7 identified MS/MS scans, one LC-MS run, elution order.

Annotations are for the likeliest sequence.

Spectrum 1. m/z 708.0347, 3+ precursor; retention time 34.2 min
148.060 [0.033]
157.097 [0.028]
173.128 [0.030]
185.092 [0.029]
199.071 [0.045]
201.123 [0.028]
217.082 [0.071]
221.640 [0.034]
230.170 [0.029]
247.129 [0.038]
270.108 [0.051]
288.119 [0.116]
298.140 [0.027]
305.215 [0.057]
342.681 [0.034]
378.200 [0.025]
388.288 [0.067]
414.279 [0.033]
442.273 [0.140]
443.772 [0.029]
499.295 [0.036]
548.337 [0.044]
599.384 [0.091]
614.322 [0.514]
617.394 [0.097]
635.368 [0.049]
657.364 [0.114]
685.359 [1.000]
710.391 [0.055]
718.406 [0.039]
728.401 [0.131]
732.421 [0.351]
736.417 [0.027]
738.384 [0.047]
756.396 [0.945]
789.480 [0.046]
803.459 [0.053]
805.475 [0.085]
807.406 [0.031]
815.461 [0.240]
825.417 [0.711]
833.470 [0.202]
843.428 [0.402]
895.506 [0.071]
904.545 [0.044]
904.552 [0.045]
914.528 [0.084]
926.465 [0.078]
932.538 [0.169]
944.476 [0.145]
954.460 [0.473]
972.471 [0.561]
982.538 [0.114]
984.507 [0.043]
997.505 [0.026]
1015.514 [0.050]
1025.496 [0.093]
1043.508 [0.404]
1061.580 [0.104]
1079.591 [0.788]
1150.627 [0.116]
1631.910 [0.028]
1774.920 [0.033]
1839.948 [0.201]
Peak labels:
148.060  y1
157.097  int. PS-CO
173.128  int. TV-CO
185.092  int. PS
199.071  int. SE-H2O
201.123  int. TV
217.082  int. SE
221.640  b1²⁺
247.129  y2
270.108  int. ASE-H2O
288.119  int. ASE
298.140  int. EAP
305.215  intact tag
414.279  a1
442.273  b1
499.295  b2
548.337  int. K[+304.2071]D
599.384  int. PSK[+304.2071]-H2O
614.322  b3
617.394  int. PSK[+304.2071]
635.368  int. SK[+304.2071]D
657.364  a4
685.359  b4
728.401  a5
732.421  int. PSK[+304.2071]D
736.417  int. SK[+304.2071]DT
738.384  b5-H2O
756.396  b5
825.417  b6-H2O
833.470  int. PSK[+304.2071]DT
843.428  b6
895.506  y5
932.538  int. PSK[+304.2071]DTV
944.476  a7
954.460  b7-H2O
972.471  b7
982.538  y6
1015.514  a8
1025.496  b8-H2O
1043.508  b8
1061.580  y7-H2O
1079.591  y7
1150.627  y8
1774.920  b12
Top hit: [+304.2071]-HGDAASEAPSK[+304.2071]DTVE
Probability correct: 0.99
PTMs: a TMTpro tag on the N-terminus and a TMTpro tag on K11; Backbone bonds with an ion: 13 of 14; Measured neutral mass: 2121.082 Da

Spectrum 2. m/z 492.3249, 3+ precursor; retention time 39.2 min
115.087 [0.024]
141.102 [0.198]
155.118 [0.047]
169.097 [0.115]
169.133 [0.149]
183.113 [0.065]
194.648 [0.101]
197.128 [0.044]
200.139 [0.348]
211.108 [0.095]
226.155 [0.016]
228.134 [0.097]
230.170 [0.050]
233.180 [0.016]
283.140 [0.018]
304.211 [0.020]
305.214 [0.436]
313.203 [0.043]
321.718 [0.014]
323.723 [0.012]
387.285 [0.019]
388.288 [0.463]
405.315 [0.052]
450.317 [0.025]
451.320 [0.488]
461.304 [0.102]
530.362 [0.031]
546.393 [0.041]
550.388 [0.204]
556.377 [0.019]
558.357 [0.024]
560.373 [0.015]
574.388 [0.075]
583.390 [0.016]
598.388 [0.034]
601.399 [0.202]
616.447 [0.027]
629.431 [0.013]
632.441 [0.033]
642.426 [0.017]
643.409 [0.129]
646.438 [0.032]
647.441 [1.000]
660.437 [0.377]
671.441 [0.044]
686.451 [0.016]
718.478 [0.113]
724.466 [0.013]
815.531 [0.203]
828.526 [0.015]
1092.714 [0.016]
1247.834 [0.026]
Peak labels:
141.102  int. PA-CO
169.097  int. PA
169.133  int. PV-CO
197.128  int. PV
200.139  a2
211.108  b2-NH3
228.134  b2
305.214  intact tag
321.718  b3-H2O²⁺
451.320  y1
530.362  int. K[+304.2071]P
546.393  int. LK[+304.2071]
550.388  y2
601.399  int. K[+304.2071]PA
629.431  y3-H2O
632.441  a3
642.426  b3-H2O
643.409  b3-NH3
647.441  y3
660.437  b3
718.478  y4
815.531  y5
828.526  b5
1247.834  y6
Top hit: NLK[+304.2071]PAPVK[+304.2071]
Probability correct: 0.99
PTMs: a TMTpro tag on K3 and a TMTpro tag on K8; Backbone bonds with an ion: 6 of 7; Measured neutral mass: 1473.953 Da

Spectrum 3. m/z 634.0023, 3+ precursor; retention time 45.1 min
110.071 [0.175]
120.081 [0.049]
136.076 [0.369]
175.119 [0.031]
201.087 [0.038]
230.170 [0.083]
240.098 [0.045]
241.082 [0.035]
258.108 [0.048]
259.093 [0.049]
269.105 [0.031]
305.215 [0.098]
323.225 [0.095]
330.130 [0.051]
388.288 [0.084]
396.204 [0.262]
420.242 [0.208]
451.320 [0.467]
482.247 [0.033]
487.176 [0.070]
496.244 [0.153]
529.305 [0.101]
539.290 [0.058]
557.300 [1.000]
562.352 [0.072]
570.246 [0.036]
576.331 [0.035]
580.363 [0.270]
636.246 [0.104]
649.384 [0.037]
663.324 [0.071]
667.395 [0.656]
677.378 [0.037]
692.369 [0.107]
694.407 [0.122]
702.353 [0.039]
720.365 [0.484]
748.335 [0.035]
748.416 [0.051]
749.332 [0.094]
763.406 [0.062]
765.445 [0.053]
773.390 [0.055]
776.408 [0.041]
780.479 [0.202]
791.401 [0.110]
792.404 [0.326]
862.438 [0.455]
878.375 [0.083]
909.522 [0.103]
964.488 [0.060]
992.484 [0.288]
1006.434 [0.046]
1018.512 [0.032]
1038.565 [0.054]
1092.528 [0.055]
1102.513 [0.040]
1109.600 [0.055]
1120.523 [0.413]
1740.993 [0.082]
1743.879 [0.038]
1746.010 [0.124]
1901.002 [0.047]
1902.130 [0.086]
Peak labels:
110.071  imm H
136.076  imm Y
201.087  int. AE
241.082  int. EE-H2O
259.093  int. EE
305.215  intact tag
330.130  int. AEE
396.204  b4²⁺
420.242  b1
451.320  y1
496.244  b6²⁺
529.305  a2
539.290  b2-H2O
557.300  b2
562.352  y2-H2O
580.363  y2
649.384  y3-H2O
667.395  y3
692.369  a3
702.353  b3-H2O
720.365  b3
763.406  a4
773.390  b4-H2O
780.479  y4
791.401  b4
862.438  b5
909.522  y5
1038.565  y6
1092.528  a7
1102.513  b7-H2O
1109.600  y7
1120.523  b7
Top hit: [+304.2071]-N[+0.9840]HYAAEEISEK[+304.2071]
Probability correct: 0.99
PTMs: a TMTpro tag on the N-terminus, deamidation on N1 and a TMTpro tag on K11; Backbone bonds with an ion: 10 of 10; Measured neutral mass: 1898.985 Da

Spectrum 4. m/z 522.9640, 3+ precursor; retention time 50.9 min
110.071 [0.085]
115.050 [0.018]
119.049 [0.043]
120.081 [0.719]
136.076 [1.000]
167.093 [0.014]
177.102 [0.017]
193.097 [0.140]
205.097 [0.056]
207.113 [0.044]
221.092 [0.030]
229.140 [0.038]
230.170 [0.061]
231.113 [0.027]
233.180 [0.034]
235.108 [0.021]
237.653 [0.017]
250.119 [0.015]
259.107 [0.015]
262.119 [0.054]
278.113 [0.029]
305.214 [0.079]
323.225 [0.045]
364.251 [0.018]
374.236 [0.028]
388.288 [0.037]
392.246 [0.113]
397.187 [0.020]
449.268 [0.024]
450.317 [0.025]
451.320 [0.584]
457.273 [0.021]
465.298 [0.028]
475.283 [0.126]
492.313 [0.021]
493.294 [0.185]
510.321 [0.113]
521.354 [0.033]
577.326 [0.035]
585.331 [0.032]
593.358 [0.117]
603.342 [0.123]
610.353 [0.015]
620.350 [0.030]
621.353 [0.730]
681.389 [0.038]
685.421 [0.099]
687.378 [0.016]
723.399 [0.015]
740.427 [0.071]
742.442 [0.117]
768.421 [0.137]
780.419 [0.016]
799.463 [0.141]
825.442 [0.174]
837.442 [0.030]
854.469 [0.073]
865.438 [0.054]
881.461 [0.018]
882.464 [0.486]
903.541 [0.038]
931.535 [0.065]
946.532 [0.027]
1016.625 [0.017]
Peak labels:
115.050  int. GG
120.081  imm F
136.076  imm Y
177.102  int. FG-CO
193.097  int. GY-CO
205.097  int. FG
207.113  int. YA-CO
221.092  int. GY
235.108  int. YA
262.119  int. FGG
278.113  int. GGY
305.214  intact tag
364.251  a1
392.246  b1
451.320  y1
465.298  a2
475.283  b2-H2O
493.294  b2
593.358  a3
603.342  b3-H2O
621.353  b3
685.421  y3
740.427  a4
742.442  y4
768.421  b4
799.463  y5
825.442  b5
854.469  a6
865.438  b6-NH3
882.464  b6
946.532  y6
Top hit: [+304.2071]-STQFGGYAK[+304.2071]
Probability correct: 0.99
PTMs: a TMTpro tag on the N-terminus and a TMTpro tag on K9; Backbone bonds with an ion: 7 of 8; Measured neutral mass: 1565.870 Da

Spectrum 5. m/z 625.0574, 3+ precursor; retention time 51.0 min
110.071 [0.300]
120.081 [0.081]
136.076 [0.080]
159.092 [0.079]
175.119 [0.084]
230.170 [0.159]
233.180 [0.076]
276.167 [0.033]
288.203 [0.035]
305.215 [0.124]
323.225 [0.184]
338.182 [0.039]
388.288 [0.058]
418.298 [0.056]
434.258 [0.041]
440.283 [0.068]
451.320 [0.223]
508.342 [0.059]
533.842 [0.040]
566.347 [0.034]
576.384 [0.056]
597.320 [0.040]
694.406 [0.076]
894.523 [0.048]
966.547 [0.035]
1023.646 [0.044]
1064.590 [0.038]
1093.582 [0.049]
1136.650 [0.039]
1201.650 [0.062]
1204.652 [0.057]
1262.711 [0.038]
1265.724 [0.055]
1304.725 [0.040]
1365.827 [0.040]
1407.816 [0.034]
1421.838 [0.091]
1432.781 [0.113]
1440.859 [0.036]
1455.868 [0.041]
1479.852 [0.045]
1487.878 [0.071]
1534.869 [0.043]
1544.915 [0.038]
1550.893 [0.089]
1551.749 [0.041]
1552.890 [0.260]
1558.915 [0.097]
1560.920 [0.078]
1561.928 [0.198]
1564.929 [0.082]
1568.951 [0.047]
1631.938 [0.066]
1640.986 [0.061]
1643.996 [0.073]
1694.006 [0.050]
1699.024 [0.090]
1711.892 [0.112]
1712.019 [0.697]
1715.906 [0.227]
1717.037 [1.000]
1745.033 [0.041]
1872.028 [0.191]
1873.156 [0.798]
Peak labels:
305.215  intact tag
418.298  b1
451.320  y1
508.342  y2
533.842  b4²⁺
694.406  y4
894.523  y6
1365.827  b7
1455.868  y8
1873.156  precursor
Top hit: [+304.2071]-LK[+304.2071]ESIGEGK[+304.2071]
Probability correct: 0.85
PTMs: a TMTpro tag on the N-terminus, a TMTpro tag on K2 and a TMTpro tag on K9; Backbone bonds with an ion: 6 of 8; Measured neutral mass: 1872.150 Da

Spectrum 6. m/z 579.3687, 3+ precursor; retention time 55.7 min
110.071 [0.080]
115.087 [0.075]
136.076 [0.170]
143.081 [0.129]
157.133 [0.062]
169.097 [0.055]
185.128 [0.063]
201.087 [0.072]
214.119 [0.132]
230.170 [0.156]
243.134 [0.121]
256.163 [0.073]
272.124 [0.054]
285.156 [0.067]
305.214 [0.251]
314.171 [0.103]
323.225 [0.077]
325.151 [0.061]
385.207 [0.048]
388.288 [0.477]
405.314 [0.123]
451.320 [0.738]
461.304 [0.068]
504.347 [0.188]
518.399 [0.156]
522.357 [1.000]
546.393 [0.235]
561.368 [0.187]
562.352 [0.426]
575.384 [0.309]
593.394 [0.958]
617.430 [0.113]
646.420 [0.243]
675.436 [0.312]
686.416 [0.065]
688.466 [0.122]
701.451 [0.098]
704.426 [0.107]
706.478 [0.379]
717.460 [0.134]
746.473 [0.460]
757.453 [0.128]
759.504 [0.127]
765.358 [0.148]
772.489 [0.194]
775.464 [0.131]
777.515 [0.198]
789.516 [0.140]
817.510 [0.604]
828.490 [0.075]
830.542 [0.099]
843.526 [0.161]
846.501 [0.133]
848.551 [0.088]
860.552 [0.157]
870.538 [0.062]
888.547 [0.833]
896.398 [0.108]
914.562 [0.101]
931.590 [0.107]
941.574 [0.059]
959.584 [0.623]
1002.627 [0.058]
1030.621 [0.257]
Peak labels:
115.087  int. AA-CO
143.081  int. AA
157.133  int. AL-CO
185.128  int. AL
201.087  int. EA
214.119  int. AAA
243.134  int. LE
256.163  int. AAL
272.124  int. EAA
285.156  int. AAAA
305.214  intact tag
314.171  int. LEA
385.207  int. LEAA
405.314  a1
451.320  y1
504.347  y2-H2O
518.399  a2
522.357  y2
546.393  b2
575.384  y3-H2O
593.394  y3
675.436  b3
688.466  y4-H2O
706.478  y4
746.473  b4
777.515  y5
789.516  a5
817.510  b5
848.551  y6
860.552  a6
870.538  b6-H2O
888.547  b6
931.590  a7
941.574  b7-H2O
959.584  b7
1002.627  a8
1030.621  b8
Top hit: K[+304.2071]LEAAAAALAAK[+304.2071]
Probability correct: 0.98
PTMs: a TMTpro tag on K1 and a TMTpro tag on K12; Backbone bonds with an ion: 10 of 11; Measured neutral mass: 1735.084 Da

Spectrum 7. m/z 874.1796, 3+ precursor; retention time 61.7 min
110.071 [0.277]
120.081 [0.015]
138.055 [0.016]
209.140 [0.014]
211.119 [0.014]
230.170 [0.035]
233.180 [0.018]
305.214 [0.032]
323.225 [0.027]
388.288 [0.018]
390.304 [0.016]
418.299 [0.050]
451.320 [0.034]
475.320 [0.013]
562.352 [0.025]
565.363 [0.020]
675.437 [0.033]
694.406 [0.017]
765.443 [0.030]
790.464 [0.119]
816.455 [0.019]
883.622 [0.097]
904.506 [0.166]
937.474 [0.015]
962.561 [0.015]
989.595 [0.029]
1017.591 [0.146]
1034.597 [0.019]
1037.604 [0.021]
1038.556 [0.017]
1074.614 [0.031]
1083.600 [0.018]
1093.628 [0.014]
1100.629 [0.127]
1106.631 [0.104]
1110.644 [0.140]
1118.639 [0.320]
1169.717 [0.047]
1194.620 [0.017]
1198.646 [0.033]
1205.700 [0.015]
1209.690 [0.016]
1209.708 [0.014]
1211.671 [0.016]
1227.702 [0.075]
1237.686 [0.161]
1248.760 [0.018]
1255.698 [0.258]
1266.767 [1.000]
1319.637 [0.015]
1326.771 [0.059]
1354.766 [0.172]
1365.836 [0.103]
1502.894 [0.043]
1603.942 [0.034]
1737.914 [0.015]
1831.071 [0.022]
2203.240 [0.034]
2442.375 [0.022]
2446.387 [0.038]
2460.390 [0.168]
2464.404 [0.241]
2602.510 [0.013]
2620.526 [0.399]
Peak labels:
110.071  imm H
305.214  intact tag
390.304  a1
418.299  b1
451.320  y1
475.320  b2
562.352  b3
675.437  b4
790.464  b5
816.455  int. PGGGN[+0.9840]K[+304.2071]
883.622  y2
904.506  b6
989.595  a7
1017.591  b7
1100.629  b8-H2O
1118.639  b8
1169.717  y6
1227.702  a9
1237.686  b9-H2O
1255.698  b9
1266.767  y7
1326.771  a10
1354.766  b10
1365.836  y8
1502.894  y9
1603.942  y10
1737.914  b15
1831.071  y12
2203.240  y16
2620.526  precursor
Top hit: [+304.2071]-IGSLDNITHVPGGGN[+0.9840]K[+304.2071]K[+304.2071]
Probability correct: 0.95
PTMs: a TMTpro tag on the N-terminus, deamidation on N15, a TMTpro tag on K16 and a TMTpro tag on K17; Backbone bonds with an ion: 13 of 16; Measured neutral mass: 2619.517 Da

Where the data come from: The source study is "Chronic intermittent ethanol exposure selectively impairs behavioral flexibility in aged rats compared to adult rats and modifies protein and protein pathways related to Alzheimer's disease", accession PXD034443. The analysed material came from Rattus norvegicus. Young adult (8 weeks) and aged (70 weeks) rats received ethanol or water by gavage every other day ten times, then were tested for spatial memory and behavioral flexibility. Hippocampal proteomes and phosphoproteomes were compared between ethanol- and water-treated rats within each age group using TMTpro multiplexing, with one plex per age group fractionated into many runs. Experimental condition: material: hippocampus; time: young adult (8 weeks old at start); tmt mix: ethanol gavage and water gavage rats; fraction: 10. enzyme=trypsin. Recorded on Q Exactive HF.